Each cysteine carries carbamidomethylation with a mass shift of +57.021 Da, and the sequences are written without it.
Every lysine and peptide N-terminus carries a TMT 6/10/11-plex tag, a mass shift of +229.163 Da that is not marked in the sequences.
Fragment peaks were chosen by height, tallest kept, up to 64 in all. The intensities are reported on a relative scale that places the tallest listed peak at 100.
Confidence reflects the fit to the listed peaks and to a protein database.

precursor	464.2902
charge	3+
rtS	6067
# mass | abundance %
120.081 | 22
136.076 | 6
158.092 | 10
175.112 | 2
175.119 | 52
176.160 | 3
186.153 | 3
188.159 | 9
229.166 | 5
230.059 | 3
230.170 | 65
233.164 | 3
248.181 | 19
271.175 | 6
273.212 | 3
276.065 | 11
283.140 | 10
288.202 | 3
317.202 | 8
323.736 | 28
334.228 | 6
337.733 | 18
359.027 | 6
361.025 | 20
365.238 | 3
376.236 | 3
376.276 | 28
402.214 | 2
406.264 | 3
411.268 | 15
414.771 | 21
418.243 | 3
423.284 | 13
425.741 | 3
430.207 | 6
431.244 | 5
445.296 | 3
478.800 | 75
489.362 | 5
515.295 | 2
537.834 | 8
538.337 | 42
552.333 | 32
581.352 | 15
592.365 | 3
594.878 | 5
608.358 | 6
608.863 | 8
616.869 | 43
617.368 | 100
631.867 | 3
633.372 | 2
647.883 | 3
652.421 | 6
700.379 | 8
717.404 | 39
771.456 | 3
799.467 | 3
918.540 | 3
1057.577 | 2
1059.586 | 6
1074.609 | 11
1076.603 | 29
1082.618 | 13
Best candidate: SKPGQFIR [near certain, 99%]
Modified residues: only the fixed ones
Precursor error: -0.7 ppm
Matched intensity: 43%
Backbone bonds with an ion: 6 of 7
Taxon: Homo sapiens
Precursor neutral mass: 1389.849 Da
Fragment matches: 175.12 -> y1 | 288.20 -> y2 | 717.40 -> y6 | 537.83 -> y7^2 | 317.20 -> b1 | 337.73 -> b2^2 | 414.77 -> b4^2 | 478.80 -> b5^2 | 552.33 -> b6^2 | 158.09 -> y1-NH3 | 271.18 -> y2-NH3 | 418.24 -> y3-NH3 | 700.38 -> y6-NH3 | 283.14 -> PGQ internal | 430.21 -> PGQF internal | 120.08 -> immonium F | 230.17 -> intact tag

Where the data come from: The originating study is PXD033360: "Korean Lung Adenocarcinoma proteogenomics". Origin (species): Homo sapiens. The sample: material: lung tissue; clinical group: never-smoker lung adenocarcinoma without EGFR or ALK alteration; extract: tryptic peptides, high-pH reversed-phase fraction, global proteome; fraction: 18. Protease for the digest: trypsin. Instrument and fragmentation method: Q Exactive, HCD.